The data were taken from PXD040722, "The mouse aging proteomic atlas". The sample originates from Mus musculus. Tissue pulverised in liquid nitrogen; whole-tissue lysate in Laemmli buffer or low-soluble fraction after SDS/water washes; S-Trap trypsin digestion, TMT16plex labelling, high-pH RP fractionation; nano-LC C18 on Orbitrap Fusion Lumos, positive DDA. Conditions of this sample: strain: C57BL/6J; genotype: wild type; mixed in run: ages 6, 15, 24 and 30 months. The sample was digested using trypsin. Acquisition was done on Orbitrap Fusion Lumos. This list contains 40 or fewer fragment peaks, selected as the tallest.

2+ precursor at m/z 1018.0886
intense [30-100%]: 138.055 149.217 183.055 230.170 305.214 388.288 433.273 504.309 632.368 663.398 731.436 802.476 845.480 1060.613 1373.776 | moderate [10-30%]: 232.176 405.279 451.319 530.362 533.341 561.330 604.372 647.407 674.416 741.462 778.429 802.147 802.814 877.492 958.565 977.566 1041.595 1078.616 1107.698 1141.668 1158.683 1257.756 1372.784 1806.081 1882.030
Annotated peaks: y3 +K[+304.2071]PD 663.398; y4 +D 778.429; y5 +V 877.492; b1 +[+304.2071]-Q 433.273; b2 +A 504.309; b3 +Q 632.368; b4 +V 731.436; b5 +N 845.480; b6 +L 958.565; b8 +TV 1158.683; b9 +V 1257.756; b10 +D 1372.784; b7-H2O 1041.595; a1 405.279; a3 604.372; int(K[+304.2071]P) 530.362; int(VDK[+304.2071]) 647.407; intact tag 305.214
Proposed peptides: {"[+304.2071]-QAQVNLTVVDK[+304.2071]PD": 0.95}
Molecular formula: C77[13C]14H153N19[15N]4O28; Calculated monoisotopic mass: 2034.1607 Da; Precursor mass error: +1.0 ppm; Explained intensity: 52%; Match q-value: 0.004; Protein match: Myosin light chain kinase, smooth muscle (Mylk, Q6PDN3); Location: 1342-1354; Organism: Mus musculus; Neutral mass: 2034.163 Da; Order not fixed by the main ion series: T7-V8, K11-D13